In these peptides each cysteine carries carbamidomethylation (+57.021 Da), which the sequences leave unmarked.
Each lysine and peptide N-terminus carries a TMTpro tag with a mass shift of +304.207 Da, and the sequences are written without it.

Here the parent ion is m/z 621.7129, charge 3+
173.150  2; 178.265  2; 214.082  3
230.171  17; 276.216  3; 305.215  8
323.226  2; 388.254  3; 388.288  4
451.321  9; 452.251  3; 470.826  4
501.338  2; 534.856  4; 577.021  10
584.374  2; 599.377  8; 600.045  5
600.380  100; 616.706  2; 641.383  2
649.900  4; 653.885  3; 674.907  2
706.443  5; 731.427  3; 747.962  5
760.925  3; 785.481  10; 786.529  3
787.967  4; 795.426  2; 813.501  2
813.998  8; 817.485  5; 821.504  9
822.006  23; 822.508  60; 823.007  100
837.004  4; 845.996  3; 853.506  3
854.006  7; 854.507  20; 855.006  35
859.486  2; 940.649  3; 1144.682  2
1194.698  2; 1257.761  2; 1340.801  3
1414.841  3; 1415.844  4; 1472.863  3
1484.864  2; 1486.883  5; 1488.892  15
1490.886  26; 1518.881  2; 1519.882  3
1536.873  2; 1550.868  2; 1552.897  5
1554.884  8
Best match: M(ox)LTEQGKK
Certainty: fairly confident
Elemental formula: C63[13C]21H146N14[15N]6O23S | Matched intensity: 26% | Protein match: NAD(P) transhydrogenase, mitochondrial (Nnt, Q61941) | Protein's organism: Mus musculus | Observed mass: 1862.117 Da
Peak labels: intact tag = 305.215 | y1 = 451.321 | b1 = 452.251 | y3^2 = 470.826 | b2-CH4SO = 501.338 | y4^2 = 534.856 | y5^2 = 599.377 | parent-CH4SO^3 = 600.380 | y6-NH3^2 = 641.383 | y6^2 = 649.900 | y7^2 = 706.443 | b4-CH4SO = 731.427 | b4 = 795.426 | b5-CH4SO = 859.486 | y3 = 940.649

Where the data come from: The sample was obtained from Mus musculus. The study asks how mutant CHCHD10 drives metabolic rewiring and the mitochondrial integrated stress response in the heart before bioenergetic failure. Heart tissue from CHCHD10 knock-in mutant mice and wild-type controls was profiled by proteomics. The protease used was trypsin. Mass spectrometer: Orbitrap Fusion Lumos. Fragmentation method: HCD.